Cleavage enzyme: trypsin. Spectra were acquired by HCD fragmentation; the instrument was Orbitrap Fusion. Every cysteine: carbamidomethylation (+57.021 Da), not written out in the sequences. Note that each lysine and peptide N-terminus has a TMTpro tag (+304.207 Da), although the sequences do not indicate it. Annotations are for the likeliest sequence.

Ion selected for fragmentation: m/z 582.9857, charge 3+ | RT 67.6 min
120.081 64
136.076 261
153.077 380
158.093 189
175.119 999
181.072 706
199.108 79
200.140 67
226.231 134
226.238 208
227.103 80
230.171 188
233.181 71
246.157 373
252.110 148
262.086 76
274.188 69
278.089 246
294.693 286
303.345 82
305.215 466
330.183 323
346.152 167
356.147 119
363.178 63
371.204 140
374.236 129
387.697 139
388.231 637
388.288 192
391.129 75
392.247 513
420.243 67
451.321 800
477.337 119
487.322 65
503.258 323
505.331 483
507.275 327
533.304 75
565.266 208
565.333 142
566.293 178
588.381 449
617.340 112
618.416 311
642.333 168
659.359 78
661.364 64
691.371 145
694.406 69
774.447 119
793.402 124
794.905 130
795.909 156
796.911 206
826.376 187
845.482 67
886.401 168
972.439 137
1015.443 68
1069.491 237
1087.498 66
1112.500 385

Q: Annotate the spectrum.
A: 175.119 y1, 274.188 y2, 388.231 y3, 503.258 y4, 659.359 y5, 330.183 y5(2+), 387.697 y6(2+), 565.266 y9(2+), 392.247 b1, 505.331 b2, 618.416 b3, 158.093 y1-17, 371.204 y3-17, 642.333 y5-17, 886.401 y7-17, 1015.443 y8-17, 1112.500 y9-17, 487.322 b2-18, 477.337 a2, 356.147 int PEE, 305.215 cleaved tag

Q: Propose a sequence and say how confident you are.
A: SLLPEEDRDNVR
How sure: very strong, 99%

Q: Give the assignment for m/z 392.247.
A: The identity of the m/z 392.247 peak is b1: the first residue (S), charge 1+.

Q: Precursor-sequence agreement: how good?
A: That is an error of +6.9 ppm, since the calculated m/z is 582.9817.

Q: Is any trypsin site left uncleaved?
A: 1 found, after R8.

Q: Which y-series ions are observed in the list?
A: y1, y2, y3, y4, y5, y6 and y9.